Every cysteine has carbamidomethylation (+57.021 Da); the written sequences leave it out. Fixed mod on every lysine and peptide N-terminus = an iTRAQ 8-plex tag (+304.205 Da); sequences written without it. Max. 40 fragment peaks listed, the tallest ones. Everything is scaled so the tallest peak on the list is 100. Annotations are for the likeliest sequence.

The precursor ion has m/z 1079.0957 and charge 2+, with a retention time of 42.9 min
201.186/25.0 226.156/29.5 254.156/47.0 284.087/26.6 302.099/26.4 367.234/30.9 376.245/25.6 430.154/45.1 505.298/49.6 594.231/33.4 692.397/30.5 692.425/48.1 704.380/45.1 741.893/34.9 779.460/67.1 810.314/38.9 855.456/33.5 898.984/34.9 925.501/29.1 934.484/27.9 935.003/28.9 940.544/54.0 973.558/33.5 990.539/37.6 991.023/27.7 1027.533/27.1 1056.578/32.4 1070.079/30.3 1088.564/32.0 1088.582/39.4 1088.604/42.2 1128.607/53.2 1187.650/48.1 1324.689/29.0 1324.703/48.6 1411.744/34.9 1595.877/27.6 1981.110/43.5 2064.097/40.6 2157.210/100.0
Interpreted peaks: 376.25: b1 +A, 505.30: b2 +E, 704.38: b4 +AQ, 973.56: b7 +IGV, 1088.58: b8 +D, 1187.65: b9 +V, 1324.70: b10 +H, 1411.74: b11 +S, 741.89: b12(2+) +A, 1595.88: b13 +L, 855.46: b14(2+) +N, 898.98: b15(2+) +S, 934.48: b16(2+) +A, 991.02: b17(2+) +L, 925.50: b16-H2O(2+), 2064.10: b18-H2O, 1070.08: p-H2O(2+)
Rank 1: AEAQIGVDVHSALNSALTG
Estimated probability: 99%
Mods: only the fixed ones
Explained intensity: 40%

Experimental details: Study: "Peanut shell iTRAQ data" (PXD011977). The sample was prepared from Arachis hypogaea. The sample: run type: fraction series; material: shell; extract: high-pH reversed-phase peptide fraction; itraq channels: mixed treatment conditions. The protease here was trypsin. Note that the instrument was TripleTOF 5600.